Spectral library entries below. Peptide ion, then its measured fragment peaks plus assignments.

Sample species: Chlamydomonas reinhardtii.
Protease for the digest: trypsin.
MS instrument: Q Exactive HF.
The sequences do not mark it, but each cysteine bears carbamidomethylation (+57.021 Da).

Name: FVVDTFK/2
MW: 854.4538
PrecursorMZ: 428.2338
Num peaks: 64
110.0715 9
120.0809 50 imm. F
129.1022 12 y1-H2O
130.0870 4 y1-NH3
133.0857 2
136.0762 29
143.1180 3
147.1129 11 y1
155.0816 2
157.1333 3
159.0915 3
167.0552 5
167.0811 1
181.0959 1
185.1653 3
186.0877 3
197.1285 2
207.1125 2
208.9530 9
211.1451 2
212.1030 9
217.5504 2
219.1488 34 a2
221.1293 4
229.1286 2
244.1652 3
249.1591 17
265.1319 3
267.0820 10
268.1689 4
271.1402 5
277.1550 3 y2-NH3
281.1230 17
286.1399 3
287.1544 6
290.1460 4
294.1806 13 y2
299.1359 16
316.1525 15 int. VDT
322.1873 7
337.1854 2
342.9979 5
343.1902 4
349.2305 16
359.0279 54
362.1857 4
365.2902 3
379.2072 6
395.2279 25 y3
411.2574 5
418.2067 11
469.2579 8
471.2709 7
477.1722 6
484.3264 9
510.2538 17 y4
531.3546 8
555.3550 12
589.3455 76
609.3257 100 y5
672.4012 12
708.3946 24 y6
715.3689 26
743.4418 22
Confidence: 0.99

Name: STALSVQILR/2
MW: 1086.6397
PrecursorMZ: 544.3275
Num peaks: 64
102.0552 1
116.0707 2
120.0809 12
131.0816 2
136.0756 8
147.1127 4
157.1333 4
159.0881 7
161.0916 3 a2
167.1187 2
169.1335 5
171.0760 8 b2-H2O
175.1191 15 y1
189.0867 5 b2
197.1285 2
201.1353 1
210.7303 3
211.1450 2
213.0854 2
218.1499 2
219.1355 2
230.1136 3
240.1343 2
242.1137 10 b3-H2O
245.1303 4
254.1491 3 int. ALS-H2O
257.1135 8
257.1973 5
260.1258 3 b3
267.1497 8
271.1757 6 y2-NH3
272.1622 2 int. ALS
288.2023 4 y2
300.1543 3
315.1660 3 int. SVQ
328.1493 8
329.1458 3
341.2174 3 int. VQI
401.2874 4 y3
419.0494 3
483.5604 5
524.8811 15
526.8677 20
529.3472 9 y4
557.2729 7
574.2923 13
590.2994 12
612.3455 43
628.4123 21 y5
645.3339 19
659.3444 62
676.3414 31
683.4467 10
713.3297 16
715.4424 100 y6
726.3720 11
738.4268 15
746.4259 16
758.4186 37
792.3658 22
826.4301 24
828.5305 32 y7
899.5697 63 y8
905.4473 22
Confidence: 0.99